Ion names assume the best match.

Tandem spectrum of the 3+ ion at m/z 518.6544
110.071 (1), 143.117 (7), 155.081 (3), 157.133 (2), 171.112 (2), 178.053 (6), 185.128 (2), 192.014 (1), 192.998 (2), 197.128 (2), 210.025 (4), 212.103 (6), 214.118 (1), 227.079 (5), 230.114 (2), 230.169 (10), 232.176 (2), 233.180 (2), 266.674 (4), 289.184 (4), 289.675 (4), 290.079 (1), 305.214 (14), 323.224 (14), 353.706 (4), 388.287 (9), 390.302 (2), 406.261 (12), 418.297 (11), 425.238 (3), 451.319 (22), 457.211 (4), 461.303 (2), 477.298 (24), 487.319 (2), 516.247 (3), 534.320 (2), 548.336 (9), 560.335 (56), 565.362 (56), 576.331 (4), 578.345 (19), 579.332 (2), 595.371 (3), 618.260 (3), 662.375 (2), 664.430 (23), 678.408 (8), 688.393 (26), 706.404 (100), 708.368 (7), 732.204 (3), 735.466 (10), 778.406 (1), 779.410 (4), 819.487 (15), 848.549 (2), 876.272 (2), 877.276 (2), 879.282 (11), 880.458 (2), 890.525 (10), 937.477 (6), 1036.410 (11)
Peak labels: internal AV-CO = 143.117 | internal LA-CO = 157.133 | internal AV = 171.112 | internal LA = 185.128 | internal TQ-H2O = 212.103 | internal VN = 214.118 | internal TQ = 230.114 | tag ion = 305.214 | b1 = 406.261 | y1 = 451.319 | b2 = 477.298 | y2-NH3 = 548.336 | b3-H2O = 560.335 | y2 = 565.362 | b3 = 578.345 | y3 = 664.430 | a4 = 678.408 | b4-H2O = 688.393 | b4 = 706.404 | y4 = 735.466 | b5 = 819.487 | y5 = 848.549 | b6 = 890.525
Likeliest peptide: (tmtpro)-TATQLAVNK(tmtpro) [99%]
PTMs: a TMTpro tag on the N-terminus and a TMTpro tag on K9; Molecular formula: C56[13C]14H122N14[15N]4O20; Calculated monoisotopic mass: 1552.9434 Da; Intensity explained: 72%; Backbone bonds with an ion: 8 of 8; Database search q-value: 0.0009; Measured neutral mass: 1552.941 Da; Residues the ladder does not order: none

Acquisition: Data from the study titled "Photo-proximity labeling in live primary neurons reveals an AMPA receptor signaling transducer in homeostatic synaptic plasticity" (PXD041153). The material is from Rattus norvegicus. Antibody-directed photo-proximity biotinylation in live neurons, streptavidin enrichment, digestion, TMT labelling and fractionation; nanoLC C18 120 min gradient on Orbitrap Exploris 480 with FAIMS (-50/-57/-64 V), positive DDA, HCD. Recorded for this sample: material: primary neurons. Peptides were generated by digestion with trypsin. Spectrometer: Orbitrap Exploris 480. Peaks come from MaxQuant's processed lists, in which most multiply charged fragments are given as 1+.